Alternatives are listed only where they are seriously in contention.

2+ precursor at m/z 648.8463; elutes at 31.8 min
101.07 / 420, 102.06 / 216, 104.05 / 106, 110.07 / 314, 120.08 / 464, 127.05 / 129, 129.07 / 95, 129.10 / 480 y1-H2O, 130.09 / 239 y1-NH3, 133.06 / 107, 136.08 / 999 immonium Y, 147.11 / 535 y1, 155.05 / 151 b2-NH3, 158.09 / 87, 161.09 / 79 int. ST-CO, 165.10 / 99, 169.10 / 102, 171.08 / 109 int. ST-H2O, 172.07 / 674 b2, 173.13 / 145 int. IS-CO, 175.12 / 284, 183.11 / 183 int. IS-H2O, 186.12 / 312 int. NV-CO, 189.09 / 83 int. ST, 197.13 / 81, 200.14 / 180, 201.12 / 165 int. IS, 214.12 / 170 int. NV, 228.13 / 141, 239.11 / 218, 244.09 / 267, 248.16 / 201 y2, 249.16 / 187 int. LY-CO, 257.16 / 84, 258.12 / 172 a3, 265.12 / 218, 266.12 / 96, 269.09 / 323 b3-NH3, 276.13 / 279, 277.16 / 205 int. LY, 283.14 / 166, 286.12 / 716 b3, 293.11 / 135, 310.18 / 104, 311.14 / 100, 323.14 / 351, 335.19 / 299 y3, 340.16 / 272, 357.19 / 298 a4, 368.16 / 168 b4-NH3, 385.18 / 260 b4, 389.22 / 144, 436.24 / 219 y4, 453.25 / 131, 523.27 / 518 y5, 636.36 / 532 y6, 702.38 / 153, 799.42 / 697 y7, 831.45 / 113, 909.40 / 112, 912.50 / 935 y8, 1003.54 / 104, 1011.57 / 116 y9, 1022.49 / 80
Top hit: GNNVLYISTSTK (99%)
Mods: none | Molecular formula: C56H93N15O20 | Precursor error: +4.6 ppm | Share of listed intensity explained: 63% | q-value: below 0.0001 | Stretches of unproven order: G1-N2

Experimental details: The digest was prepared with trypsin. Dissociation method: HCD.